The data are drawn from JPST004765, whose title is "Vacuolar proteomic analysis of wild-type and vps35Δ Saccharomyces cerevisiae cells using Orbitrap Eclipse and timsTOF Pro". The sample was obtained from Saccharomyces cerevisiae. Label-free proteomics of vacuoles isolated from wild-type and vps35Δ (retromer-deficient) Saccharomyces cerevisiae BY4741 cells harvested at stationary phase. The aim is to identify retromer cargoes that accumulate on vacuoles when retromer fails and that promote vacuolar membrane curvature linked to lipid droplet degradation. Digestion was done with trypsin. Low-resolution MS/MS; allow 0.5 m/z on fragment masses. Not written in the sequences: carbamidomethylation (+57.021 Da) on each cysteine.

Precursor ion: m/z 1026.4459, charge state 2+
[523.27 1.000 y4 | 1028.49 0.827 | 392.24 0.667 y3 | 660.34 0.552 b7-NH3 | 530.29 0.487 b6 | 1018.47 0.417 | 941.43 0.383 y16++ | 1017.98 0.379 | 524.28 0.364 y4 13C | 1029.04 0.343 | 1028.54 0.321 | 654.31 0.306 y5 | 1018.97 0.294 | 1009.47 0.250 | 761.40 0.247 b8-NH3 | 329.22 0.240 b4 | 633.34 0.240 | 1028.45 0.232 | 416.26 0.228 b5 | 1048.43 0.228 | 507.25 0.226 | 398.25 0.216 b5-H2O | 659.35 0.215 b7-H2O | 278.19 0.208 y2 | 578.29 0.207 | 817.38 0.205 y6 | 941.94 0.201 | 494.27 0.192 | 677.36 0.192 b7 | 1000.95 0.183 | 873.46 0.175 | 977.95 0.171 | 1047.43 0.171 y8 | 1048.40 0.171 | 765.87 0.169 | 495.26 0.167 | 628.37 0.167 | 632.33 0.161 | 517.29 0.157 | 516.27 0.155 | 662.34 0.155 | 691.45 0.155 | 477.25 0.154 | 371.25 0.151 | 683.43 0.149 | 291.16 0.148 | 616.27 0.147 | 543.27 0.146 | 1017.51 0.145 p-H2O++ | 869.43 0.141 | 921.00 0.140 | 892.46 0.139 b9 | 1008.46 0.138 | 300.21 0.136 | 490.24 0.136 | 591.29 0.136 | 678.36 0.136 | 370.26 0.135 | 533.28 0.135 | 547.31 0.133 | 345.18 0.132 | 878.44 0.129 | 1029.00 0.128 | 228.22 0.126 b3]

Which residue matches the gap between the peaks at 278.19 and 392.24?
With a residue mass of 114.04, asparagine (N) matches the gap of 114.05.

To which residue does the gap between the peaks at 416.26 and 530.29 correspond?
For a gap of 114.03, the match is asparagine (N), with residue mass 114.04.

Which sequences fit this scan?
{"VAGTSNFTNLDDYMMNMK": "99%"}